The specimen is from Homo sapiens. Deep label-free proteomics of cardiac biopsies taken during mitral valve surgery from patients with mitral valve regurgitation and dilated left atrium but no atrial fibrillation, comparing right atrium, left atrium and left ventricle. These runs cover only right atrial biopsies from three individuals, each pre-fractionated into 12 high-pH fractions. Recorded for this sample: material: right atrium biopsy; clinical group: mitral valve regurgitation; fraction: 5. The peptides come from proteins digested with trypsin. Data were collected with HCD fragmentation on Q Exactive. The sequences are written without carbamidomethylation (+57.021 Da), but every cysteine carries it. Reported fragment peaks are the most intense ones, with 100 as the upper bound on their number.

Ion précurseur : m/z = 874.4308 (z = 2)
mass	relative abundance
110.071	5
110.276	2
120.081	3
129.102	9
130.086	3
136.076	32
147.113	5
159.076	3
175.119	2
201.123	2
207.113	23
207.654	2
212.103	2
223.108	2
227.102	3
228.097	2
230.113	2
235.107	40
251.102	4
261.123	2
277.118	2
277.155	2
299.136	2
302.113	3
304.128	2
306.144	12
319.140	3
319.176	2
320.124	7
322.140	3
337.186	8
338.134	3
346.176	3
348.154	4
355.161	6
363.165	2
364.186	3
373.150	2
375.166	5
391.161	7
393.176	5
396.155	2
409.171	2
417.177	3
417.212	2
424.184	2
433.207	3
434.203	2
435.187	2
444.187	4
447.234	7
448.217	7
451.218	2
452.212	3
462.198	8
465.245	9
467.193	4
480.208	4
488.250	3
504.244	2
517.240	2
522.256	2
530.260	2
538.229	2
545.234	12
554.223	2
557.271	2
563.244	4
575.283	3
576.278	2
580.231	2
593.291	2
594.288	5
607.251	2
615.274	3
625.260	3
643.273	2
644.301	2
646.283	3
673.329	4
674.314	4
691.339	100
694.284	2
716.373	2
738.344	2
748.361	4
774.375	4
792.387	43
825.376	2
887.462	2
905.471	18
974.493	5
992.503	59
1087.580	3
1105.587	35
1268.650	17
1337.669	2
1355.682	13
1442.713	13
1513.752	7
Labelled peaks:
y1 +K	147.113
y2 +W(+3.99)	337.186
y3 +Q	465.245
y4 +E	594.288
y5 +P	691.339
y6 +T	792.387
y7 +L	905.471
y8 +S	992.503
y9 +L	1105.587
y10 +Y	1268.650
y11 +S	1355.682
y12 +S	1442.713
y13 +A	1513.752
b2 +YA	235.107
b3 +A	306.144
b4 +S	393.176
b5 +S	480.208
b6 +Y	643.273
y1-H2O	129.102
y1-NH3	130.086
y2-H2O	319.176
y3-H2O	447.234
y3-NH3	448.217
y4-H2O	576.278
y5-H2O	673.329
y5-NH3	674.314
y6-H2O	774.375
y7-H2O	887.462
y8-H2O	974.493
y9-H2O	1087.580
y11-H2O	1337.669
b4-H2O	375.166
b5-H2O	462.198
b6-H2O	625.260
b7-H2O	738.344
b8-H2O	825.376
a2	207.113
a5	452.212
a6	615.274
internal AS	159.076
internal LS	201.123
internal AAS-H2O	212.103
internal SY-CO	223.108
internal PE	227.102
internal AAS	230.113
internal SY	251.102
internal YL	277.155
internal QW(+3.99)	319.140
internal SSY-H2O	320.124
internal SSY	338.134
internal SYL-H2O	346.176
internal PEQ	355.161
internal SYL	364.186
internal ASSY	409.171
internal SSYL	451.218
internal PEQW(+3.99)	545.234
Y immonium	136.076
Peptide: YAASSYLSLTPEQW(+3.99)K
Probability correct: 90%
Mods: oxidation to kynurenine on W14
Calculated mass: 1746.8465 Da
Measured neutral mass: 1746.847 Da
Order not fixed by the main ion series: Y1-A2